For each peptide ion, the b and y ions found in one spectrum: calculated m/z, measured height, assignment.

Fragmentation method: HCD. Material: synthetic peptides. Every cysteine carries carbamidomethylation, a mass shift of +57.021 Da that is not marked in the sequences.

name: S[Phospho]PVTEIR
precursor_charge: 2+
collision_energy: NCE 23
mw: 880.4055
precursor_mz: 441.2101
mz: [175.119, 265.058, 288.203, 309.184, 357.711, 364.127, 417.246, 465.174, 518.293, 617.362, 714.414]
ab: [5, 3, 15, 1, 58, 12, 11, 1, 100, 36, 9]
assignment: ["y1", "b2", "y2", "y5++", "y6++", "b3", "y3", "b4", "y4", "y5", "y6"]

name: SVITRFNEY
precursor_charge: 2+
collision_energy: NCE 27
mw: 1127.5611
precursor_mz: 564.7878
mz: [182.081, 187.108, 300.192, 311.124, 401.239, 425.167, 471.738, 474.251, 557.341, 704.409, 728.336, 818.452, 829.384, 942.468, 947.495]
ab: [22, 38, 5, 2, 2, 1, 10, 3, 7, 3, 8, 12, 45, 100, 25]
assignment: ["y1", "b2", "b3", "y2", "b4", "y3", "y7++", "b8++", "b5", "b6", "y5", "b7", "y6", "y7", "b8"]

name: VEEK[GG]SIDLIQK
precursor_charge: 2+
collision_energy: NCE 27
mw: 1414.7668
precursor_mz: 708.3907
mz: [147.113, 229.118, 275.171, 358.161, 388.255, 501.340, 514.767, 529.814, 571.309, 594.335, 600.299, 616.366, 635.338, 658.856, 687.331, 729.451, 800.415, 816.483, 915.442, 1028.526, 1058.620, 1141.610, 1187.663, 1269.668, 1316.706]
ab: [20, 39, 39, 12, 21, 24, 2, 16, 1, 54, 29, 34, 1, 20, 11, 24, 11, 100, 13, 16, 34, 20, 41, 9, 4]
assignment: ["y1", "b2", "y2", "b3", "y3", "y4", "b8++", "y8++", "b9++", "y9++", "b4", "y5", "b10++", "y10++", "b5", "y6", "b6", "y7", "b7", "b8", "y8", "b9", "y9", "b10", "y10"]

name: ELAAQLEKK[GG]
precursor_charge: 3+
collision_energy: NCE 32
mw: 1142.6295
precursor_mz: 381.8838
mz: [243.134, 261.156, 314.171, 380.222, 385.208, 389.251, 415.740, 513.267, 518.293, 631.377, 759.436, 830.473, 901.510]
ab: [17, 4, 10, 5, 6, 83, 5, 5, 56, 100, 15, 7, 2]
assignment: ["b2", "y1", "b3", "y5++", "b4", "y2", "y6++", "b5", "y3", "y4", "y5", "y6", "y7"]

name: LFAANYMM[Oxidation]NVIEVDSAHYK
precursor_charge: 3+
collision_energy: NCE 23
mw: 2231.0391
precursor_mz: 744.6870
mz: [261.160, 332.197, 403.234, 531.267, 605.304, 637.822, 680.340, 711.340, 720.331, 776.860, 819.400, 858.392, 915.413, 948.442, 950.932, 986.451, 1059.985, 1061.526, 1072.459, 1171.527]
ab: [42, 23, 8, 8, 4, 4, 8, 8, 12, 23, 12, 23, 35, 27, 38, 100, 8, 27, 4, 8]
assignment: ["b2", "b3", "b4", "y9++", "y5", "y11++", "b6", "y12++", "y6", "y13++", "y7", "y14++", "y15++", "y8", "y16++", "y17++", "y18++", "y9", "b9", "b10"]

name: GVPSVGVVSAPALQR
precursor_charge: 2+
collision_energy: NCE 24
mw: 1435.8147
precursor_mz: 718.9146
mz: [341.182, 440.250, 497.272, 584.352, 596.340, 640.870, 655.389, 695.409, 742.421, 782.441, 841.489, 853.478, 940.557, 997.579, 1096.647, 1183.679]
ab: [3, 10, 2, 10, 6, 100, 7, 4, 15, 2, 14, 2, 3, 16, 2, 1]
assignment: ["b4", "b5", "b6", "y5", "b7", "y13++", "y6", "b8", "y7", "b9", "y8", "b10", "y9", "y10", "y11", "y12"]